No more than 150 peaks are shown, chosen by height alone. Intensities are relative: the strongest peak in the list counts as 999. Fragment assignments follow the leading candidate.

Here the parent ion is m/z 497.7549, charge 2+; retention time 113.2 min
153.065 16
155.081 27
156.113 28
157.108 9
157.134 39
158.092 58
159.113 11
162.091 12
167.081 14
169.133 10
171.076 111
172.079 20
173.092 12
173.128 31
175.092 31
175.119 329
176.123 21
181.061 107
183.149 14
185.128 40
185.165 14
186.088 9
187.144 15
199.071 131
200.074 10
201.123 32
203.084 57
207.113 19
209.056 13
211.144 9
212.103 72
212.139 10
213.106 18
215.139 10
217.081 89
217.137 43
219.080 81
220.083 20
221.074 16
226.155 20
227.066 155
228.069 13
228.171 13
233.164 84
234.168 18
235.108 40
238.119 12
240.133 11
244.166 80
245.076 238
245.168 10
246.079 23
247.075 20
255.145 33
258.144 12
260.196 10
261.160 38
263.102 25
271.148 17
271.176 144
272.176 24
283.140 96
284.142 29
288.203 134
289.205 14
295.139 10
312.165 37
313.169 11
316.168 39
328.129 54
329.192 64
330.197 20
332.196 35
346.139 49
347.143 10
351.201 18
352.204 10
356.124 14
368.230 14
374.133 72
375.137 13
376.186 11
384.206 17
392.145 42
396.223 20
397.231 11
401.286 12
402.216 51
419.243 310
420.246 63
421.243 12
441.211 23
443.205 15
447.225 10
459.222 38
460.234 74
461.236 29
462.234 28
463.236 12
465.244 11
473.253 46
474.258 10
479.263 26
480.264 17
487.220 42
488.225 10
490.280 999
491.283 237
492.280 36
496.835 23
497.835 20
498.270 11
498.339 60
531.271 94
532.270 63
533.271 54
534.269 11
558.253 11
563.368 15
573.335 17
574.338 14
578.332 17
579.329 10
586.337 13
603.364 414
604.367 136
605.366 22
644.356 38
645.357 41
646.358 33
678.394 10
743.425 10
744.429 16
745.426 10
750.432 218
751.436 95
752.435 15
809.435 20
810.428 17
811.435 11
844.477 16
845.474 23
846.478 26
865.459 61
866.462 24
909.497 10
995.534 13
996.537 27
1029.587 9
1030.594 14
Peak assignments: y(1) (175.119); y(2) (288.203); y(3) (419.243); y(4) (490.280); y(5) (603.364); y(6) (750.432); y(7) (865.459); b(2) (245.076); b(3) (392.145); y(1)-H2O (157.108); y(1)-NH3 (158.092); y(2)-NH3 (271.176); y(3)-NH3 (402.216); y(4)-NH3 (473.253); y(5)-NH3 (586.337); b(2)-H2O (227.066); b(3)-H2O (374.133); b(4)-H2O (487.220); b(5)-H2O (558.253); a(2) (217.081); internal LA-CO (157.134); internal LA (185.128); internal AM (203.084); internal FL-CO (233.164); internal DF-CO (235.108); internal FL (261.160); internal DF (263.102); internal LAM (316.168); internal FLA (332.196); internal DFL (376.186); internal DFLA (447.225); internal FLAM (463.236); y(1) isotope (176.123); b(2)-H2O isotope (228.069); internal FL-CO isotope (234.168); b(2) isotope (246.079); y(2)-NH3 isotope (272.176); y(2) isotope (289.205); b(3)-H2O isotope (375.137); y(3) isotope (420.246); y(4)-NH3 isotope (474.258); b(4)-H2O isotope (488.225); y(4) isotope (491.283); y(5) isotope (604.367); y(5) 2nd isotope (605.366); y(6) isotope (751.436); y(6) 2nd isotope (752.435); y(7) isotope (866.462)
Hits:
1. EDFLAMLR [high, 99%]
Chemical formula: C44H71N11O13S; Mass error: -0.1 ppm; Bond coverage: 7 of 7; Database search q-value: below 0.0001; Protein: Antibiotic biosynthesis monooxygenase domain protein (SPO0462, Q5LW80); Neutral mass: 993.495 Da

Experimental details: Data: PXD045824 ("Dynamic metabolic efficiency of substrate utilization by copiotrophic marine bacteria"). Species listed for the study: Alteromonas macleodii and Ruegeria pomeroyi DSS-3. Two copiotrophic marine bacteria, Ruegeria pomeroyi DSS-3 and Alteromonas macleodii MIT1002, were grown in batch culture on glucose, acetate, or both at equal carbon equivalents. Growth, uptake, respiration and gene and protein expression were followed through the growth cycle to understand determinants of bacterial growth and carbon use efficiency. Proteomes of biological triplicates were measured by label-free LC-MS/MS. Conditions of this sample: strain: DSS-3; material: cells; medium: glucose + acetate. Peptides were generated by digestion with trypsin. The peptides were measured on Orbitrap Fusion.